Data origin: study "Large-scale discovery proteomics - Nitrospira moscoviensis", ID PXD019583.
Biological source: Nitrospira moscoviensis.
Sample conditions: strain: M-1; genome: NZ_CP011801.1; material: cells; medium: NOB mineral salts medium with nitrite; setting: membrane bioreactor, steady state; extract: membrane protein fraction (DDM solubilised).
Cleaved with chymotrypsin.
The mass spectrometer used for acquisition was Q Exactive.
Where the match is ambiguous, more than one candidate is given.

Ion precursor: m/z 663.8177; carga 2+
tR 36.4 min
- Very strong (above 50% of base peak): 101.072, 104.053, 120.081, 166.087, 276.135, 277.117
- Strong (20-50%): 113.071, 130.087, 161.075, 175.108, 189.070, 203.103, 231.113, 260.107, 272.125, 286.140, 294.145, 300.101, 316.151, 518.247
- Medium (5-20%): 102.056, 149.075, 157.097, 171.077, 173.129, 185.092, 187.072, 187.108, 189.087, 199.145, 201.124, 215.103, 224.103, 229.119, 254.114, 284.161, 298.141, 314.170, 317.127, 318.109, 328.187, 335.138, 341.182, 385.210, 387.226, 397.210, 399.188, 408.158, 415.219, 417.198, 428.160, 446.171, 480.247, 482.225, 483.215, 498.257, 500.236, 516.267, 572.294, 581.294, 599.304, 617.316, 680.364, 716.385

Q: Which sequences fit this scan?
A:
* TTSLDVVEGMQF (99%)

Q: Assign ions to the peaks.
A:
- immonium Q, 101.072
- immonium E, 102.056
- immonium M, 104.053
- immonium F, 120.081
- int GM-28, 161.075
- y1, 166.087
- int TS-18, 171.077
- int SL-28, 173.129
- a2, 175.108
- b2-18, 185.092
- int EG, 187.072
- int DV-28, 187.108
- int GM, 189.070
- int TS, 189.087
- int VV, 199.145
- int SL, 201.124
- b2, 203.103
- int DV, 215.103
- int LD, 229.119
- int MQ, 260.107
- b3-18, 272.125
- y2-18, 276.135
- y2-17, 277.117
- int VEG, 286.140
- y2, 294.145
- int SLD-18, 298.141
- int DVV, 314.170
- int SLD, 316.151
- int GMQ, 317.127
- int LDV, 328.187
- b4-18, 385.210
- y3-17, 408.158
- int SLDV, 415.219
- int TSLD, 417.198
- int EGMQ, 446.171
- b5-18, 500.236
- b5, 518.247
- b6-18, 599.304
- b6, 617.316
- b7, 716.385